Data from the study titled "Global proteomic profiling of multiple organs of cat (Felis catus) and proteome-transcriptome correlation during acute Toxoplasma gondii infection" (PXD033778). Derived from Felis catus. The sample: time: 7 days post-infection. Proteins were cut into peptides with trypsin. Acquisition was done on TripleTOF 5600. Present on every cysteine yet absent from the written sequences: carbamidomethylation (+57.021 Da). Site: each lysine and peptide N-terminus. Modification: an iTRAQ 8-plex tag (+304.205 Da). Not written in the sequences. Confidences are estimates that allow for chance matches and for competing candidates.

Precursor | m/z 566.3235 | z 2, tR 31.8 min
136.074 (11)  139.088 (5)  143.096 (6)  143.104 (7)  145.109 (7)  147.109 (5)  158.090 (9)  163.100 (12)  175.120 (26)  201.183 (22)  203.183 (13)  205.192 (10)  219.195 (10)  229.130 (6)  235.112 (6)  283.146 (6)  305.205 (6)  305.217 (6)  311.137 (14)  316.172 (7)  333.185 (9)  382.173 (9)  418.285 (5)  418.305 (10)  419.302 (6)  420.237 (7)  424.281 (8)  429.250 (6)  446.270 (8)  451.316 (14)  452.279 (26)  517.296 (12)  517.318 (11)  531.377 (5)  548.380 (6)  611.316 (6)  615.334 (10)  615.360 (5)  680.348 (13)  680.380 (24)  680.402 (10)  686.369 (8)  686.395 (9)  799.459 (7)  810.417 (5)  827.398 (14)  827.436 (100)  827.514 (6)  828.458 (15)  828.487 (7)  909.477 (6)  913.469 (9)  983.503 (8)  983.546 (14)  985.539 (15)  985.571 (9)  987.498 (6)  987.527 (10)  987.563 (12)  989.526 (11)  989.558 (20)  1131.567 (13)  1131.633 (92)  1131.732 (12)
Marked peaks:
175.120 → y(1) +R
333.185 → y(3) +SA
446.270 → y(4) +L
517.318 → y(5) +A
680.380 → y(6) +Y
452.279 → b(1) +F
615.334 → b(2) +Y
686.369 → b(3) +A
799.459 → b(4) +L
158.090 → y(1)-NH3
229.130 → y(2)-NH3
429.250 → y(4)-NH3
424.281 → a(1)
1131.633 → precursor
136.074 → imm. Y
Rank 1: FYALSAR - strong, 90%; alternatively FYAISAR - very weak, 10%
These differ only by I and L, which have the same mass.
Error: -5.9 ppm
Matched intensity: 32%
Backbone bonds with an ion: 5 of 6
Neutral mass: 1130.632 Da